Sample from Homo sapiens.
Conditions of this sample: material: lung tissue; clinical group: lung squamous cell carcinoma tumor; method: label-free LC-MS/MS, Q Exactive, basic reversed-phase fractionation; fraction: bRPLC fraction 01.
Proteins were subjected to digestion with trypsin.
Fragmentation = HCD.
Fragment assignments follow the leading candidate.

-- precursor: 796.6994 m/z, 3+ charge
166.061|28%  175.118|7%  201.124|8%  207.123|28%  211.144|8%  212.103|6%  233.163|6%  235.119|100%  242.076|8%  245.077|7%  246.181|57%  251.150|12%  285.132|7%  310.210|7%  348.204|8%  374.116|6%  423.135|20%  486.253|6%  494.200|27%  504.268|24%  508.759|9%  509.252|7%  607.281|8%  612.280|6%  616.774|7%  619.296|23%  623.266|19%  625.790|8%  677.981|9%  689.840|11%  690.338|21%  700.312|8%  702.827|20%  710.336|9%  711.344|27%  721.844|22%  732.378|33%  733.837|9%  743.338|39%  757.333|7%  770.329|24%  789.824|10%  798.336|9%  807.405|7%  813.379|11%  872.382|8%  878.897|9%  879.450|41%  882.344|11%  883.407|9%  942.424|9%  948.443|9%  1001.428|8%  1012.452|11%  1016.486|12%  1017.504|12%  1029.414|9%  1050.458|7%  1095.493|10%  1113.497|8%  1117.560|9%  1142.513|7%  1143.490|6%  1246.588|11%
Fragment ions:
ion	m/z
b2-H2O	242.076
y2	246.181
int(PHL)	348.204
int(C(+57.02)DF)	423.135
y4-H2O	486.253
b4	494.200
y4	504.268
y8(2+)	508.759
b5	607.281
y5	619.296
int(PHLC(+57.02)D)	623.266
y17(3+)	710.336
y6	732.378
int(PHLC(+57.02)DF)	770.329
y7	879.450
b7	882.344
b8	1029.414
y18-H2O(2+)	1113.497
y9	1117.560
b9	1142.513
y10	1246.588
Matches:
1. (+43.01)-TDPHLC(+57.02)DFLETHFLDEEVK: 99%
Chemical formula: C105H154N26O36S
Theoretical neutral mass: 2387.0740 Da
Cleavages seen: 13 of 18
From protein: Ferritin light chain (FTL, P02792)
Location: 122-140
Observed mass: 2387.076 Da